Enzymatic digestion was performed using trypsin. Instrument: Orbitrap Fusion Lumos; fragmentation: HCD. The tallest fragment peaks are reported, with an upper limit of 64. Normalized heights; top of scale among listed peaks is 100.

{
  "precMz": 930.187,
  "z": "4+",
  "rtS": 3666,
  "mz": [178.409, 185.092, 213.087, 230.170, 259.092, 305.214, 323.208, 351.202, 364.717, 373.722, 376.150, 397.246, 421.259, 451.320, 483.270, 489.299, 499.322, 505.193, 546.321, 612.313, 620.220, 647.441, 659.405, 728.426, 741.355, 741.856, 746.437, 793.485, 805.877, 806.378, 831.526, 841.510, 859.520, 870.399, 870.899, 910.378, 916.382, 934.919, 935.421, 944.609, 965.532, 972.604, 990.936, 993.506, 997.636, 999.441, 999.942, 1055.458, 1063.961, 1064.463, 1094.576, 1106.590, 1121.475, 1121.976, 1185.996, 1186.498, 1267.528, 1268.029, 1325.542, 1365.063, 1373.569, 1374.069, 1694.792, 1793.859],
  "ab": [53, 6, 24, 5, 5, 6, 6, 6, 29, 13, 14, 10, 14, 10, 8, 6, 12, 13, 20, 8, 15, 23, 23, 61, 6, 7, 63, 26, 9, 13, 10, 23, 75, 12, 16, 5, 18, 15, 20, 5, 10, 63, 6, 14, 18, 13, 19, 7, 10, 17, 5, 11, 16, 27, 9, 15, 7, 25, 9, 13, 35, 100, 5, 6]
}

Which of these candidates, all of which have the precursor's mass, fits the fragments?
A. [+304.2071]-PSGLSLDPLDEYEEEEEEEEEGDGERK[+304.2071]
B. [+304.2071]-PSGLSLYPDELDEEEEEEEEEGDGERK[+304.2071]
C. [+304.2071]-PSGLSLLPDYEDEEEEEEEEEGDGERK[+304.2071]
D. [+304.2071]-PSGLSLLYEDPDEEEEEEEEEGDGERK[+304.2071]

Candidate C: [+304.2071]-PSGLSLLPDYEDEEEEEEEEEGDGERK[+304.2071].

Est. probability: 99%
Peak identities: 451.320 -> y1 | 793.485 -> y4 | 397.246 -> y4^2 | 965.532 -> y6 | 483.270 -> y6^2 | 1094.576 -> y7 | 612.313 -> y8^2 | 741.355 -> y10^2 | 805.877 -> y11^2 | 870.399 -> y12^2 | 934.919 -> y13^2 | 999.441 -> y14^2 | 1063.961 -> y15^2 | 1121.475 -> y16^2 | 1185.996 -> y17^2 | 1267.528 -> y18^2 | 1373.569 -> y20^2 | 489.299 -> b2 | 546.321 -> b3 | 659.405 -> b4 | 746.437 -> b5 | 859.520 -> b6 | 972.604 -> b7 | 990.936 -> y14-17^2 | 1055.458 -> y15-17^2 | 1365.063 -> y20-17^2 | 728.426 -> b5-18 | 841.510 -> b6-18 | 831.526 -> a6 | 944.609 -> a7 | 185.092 -> internal PD-28 | 213.087 -> internal PD | 259.092 -> internal EE | 376.150 -> internal PDY | 505.193 -> internal PDYE | 620.220 -> internal PDYED | 305.214 -> tag ion | 741.856 -> y10^2 13C | 806.378 -> y11^2 13C | 870.899 -> y12^2 13C | 935.421 -> y13^2 13C | 999.942 -> y14^2 13C | 1064.463 -> y15^2 13C | 1121.976 -> y16^2 13C | 1186.498 -> y17^2 13C | 1374.069 -> y20^2 13C